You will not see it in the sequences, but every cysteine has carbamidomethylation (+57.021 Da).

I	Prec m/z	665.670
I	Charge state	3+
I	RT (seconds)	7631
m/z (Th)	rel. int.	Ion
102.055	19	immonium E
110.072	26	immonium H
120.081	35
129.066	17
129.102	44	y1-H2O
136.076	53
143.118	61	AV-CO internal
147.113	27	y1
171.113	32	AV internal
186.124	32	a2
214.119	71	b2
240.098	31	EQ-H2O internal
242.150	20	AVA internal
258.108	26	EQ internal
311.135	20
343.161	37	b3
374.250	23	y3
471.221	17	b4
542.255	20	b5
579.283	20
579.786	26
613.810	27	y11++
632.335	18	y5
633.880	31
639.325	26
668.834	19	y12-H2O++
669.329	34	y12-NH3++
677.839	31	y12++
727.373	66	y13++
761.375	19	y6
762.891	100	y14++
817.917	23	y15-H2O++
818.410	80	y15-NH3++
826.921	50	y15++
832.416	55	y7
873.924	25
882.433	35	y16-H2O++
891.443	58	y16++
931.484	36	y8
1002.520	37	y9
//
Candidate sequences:
* (carb)-GIEQAVQSHAVAEEEARK (99%)
Modified residues: carbamylation on the N-terminus | Chemical formula: C82H135N27O31 | Monoisotopic mass: 1993.9817 Da | Matched intensity: 82% | Backbone bonds with an ion: 13 of 17 | Order taken from the database: G1-I2, S8-H9, A16-R17

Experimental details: In terms of species, the sample is from Homo sapiens. The proteins had been digested by trypsin. Tandem mass spectra were obtained by HCD.